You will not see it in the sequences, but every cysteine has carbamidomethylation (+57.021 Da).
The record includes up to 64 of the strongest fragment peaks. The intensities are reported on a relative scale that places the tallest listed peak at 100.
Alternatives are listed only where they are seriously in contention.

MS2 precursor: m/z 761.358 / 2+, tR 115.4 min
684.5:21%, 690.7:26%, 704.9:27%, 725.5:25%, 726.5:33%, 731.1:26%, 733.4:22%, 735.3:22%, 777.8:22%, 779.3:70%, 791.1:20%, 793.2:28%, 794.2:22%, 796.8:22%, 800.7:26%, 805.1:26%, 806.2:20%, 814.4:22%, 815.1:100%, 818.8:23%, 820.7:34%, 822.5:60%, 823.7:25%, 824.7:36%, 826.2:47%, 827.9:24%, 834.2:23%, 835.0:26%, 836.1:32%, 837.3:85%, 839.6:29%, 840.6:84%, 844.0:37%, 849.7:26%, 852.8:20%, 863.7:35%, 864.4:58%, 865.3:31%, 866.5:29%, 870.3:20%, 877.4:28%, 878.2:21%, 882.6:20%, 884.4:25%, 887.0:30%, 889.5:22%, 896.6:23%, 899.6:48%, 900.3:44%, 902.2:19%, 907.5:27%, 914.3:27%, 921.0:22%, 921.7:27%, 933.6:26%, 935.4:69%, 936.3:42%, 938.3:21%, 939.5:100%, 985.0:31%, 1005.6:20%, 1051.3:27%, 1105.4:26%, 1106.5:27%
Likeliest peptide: DANGISYVLATDPDA
P(correct): 0.45
Also possible: -
Marked peaks: 933.6 = b(9) | 1051.3 = y(10) | 1105.4 = b(11)

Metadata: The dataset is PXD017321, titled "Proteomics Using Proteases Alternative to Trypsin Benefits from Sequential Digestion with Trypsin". Sample organism: Schizosaccharomyces pombe OY26. Conditions of this sample: strain: oy26; material: whole cell lysate; extract: in-gel digest with AspN. The digestion used Asp-N. Precursors were fragmented using CID; instrument: LTQ Orbitrap Elite. Fragment masses are of low resolution, good to about 0.5 m/z.